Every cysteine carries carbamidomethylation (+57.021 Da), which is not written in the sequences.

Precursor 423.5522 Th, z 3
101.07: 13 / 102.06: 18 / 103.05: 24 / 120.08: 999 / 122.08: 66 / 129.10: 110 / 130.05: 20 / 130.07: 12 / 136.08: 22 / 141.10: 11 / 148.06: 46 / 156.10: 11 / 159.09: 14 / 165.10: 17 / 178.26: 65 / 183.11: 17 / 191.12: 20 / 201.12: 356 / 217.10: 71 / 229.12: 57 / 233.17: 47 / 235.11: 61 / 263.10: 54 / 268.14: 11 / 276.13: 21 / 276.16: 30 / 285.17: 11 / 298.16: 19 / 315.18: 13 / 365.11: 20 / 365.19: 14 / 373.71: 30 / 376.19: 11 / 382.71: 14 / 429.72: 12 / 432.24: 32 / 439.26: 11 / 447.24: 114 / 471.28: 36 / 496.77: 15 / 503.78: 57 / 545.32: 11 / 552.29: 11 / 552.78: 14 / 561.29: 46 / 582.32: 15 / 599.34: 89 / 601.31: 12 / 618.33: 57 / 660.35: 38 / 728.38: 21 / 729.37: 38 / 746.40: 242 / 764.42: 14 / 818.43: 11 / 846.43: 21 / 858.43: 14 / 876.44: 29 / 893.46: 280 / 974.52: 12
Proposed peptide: FDIFQRWKE
Assignment confidence: 0.99
Modified residues: none; Formula: C61H85N15O15; Precursor error: -0.1 ppm; Intensity explained: 77%; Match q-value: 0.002; Protein match: Band 4.1-like protein 4B (EPB41L4B, Q9H329); Species: Homo sapiens; Neutral mass: 1267.635 Da
Marked peaks: [(101.07, "Q immonium"), (102.06, "E immonium"), (120.08, "F immonium"), (130.05, "y1-H2O+"), (148.06, "y1+"), (159.09, "W immonium"), (201.12, "int(DI-CO)"), (229.12, "int(DI)"), (235.11, "a2+"), (263.10, "b2+"), (276.13, "int(FQ)"), (276.16, "y2+"), (285.17, "int(QR)"), (315.18, "int(WK)"), (365.19, "y5-NH3++"), (376.19, "b3+"), (432.24, "int(FQR)"), (447.24, "y6++"), (471.28, "int(RWK)"), (503.78, "y7++"), (545.32, "int(IFQR)"), (552.78, "b8-NH3++"), (599.34, "int(QRWK)"), (601.31, "y4-NH3+"), (618.33, "y4+"), (728.38, "y5-H2O+"), (729.37, "y5-NH3+"), (746.40, "y5+"), (876.44, "y6-NH3+"), (893.46, "y6+")]

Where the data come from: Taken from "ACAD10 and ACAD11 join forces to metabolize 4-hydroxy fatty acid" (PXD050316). Sample origin: Homo sapiens. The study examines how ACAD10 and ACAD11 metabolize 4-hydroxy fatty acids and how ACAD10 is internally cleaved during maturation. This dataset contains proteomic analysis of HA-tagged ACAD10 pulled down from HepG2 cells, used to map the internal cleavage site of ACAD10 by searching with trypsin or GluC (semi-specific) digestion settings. HA/SBP-tagged ACAD10 affinity-purified from HepG2 lysate with anti-HA or streptavidin beads; S-Trap digestion with trypsin/LysC; nano-LC reversed-phase C18 gradient; Orbitrap Fusion Lumos DDA with HCD, Orbitrap MS1/MS2; Proteome Discoverer Sequest search. Recorded for this sample: material: cell lysate affinity pull-down; extract: anti-HA pull-down. Digestion protease: Glu-C. For these measurements the instrument was Orbitrap Fusion Lumos and fragmentation was done by HCD.